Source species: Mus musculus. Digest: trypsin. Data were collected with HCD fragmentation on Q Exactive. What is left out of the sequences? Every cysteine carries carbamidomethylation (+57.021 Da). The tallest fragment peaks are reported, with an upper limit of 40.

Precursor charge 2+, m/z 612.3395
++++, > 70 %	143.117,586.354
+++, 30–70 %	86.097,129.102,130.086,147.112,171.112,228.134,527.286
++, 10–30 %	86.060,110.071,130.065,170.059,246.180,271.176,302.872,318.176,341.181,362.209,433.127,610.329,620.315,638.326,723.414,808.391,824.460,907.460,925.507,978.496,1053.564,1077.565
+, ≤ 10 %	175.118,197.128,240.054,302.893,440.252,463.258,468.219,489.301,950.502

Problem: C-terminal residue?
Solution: Lysine, K.

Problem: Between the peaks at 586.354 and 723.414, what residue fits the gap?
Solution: The peaks are 137.060 apart, matching histidine (H) with residue mass 137.059.

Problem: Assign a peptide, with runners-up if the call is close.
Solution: GLGATTHPTAAVK
Confidence: 99%

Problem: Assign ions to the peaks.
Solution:
m/z 147.112: y1
m/z 246.180: y2
m/z 489.301: y5
m/z 586.354: y6
m/z 723.414: y7
m/z 362.209: y7(2+)
m/z 824.460: y8
m/z 925.507: y9
m/z 463.258: y9(2+)
m/z 1053.564: y11
m/z 527.286: y11(2+)
m/z 171.112: b2
m/z 228.134: b3
m/z 638.326: b7
m/z 907.460: b10
m/z 978.496: b11
m/z 1077.565: b12
m/z 129.102: y1-18
m/z 130.086: y1-17
m/z 620.315: b7-18
m/z 143.117: a2
m/z 610.329: a7
m/z 950.502: a11
m/z 341.181: int. PTAA
m/z 440.252: int. PTAAV
m/z 86.097: imm(L/I)
m/z 110.071: imm(H)

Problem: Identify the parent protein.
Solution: Hexokinase-2 (Hk2, O08528), residues 50 to 62.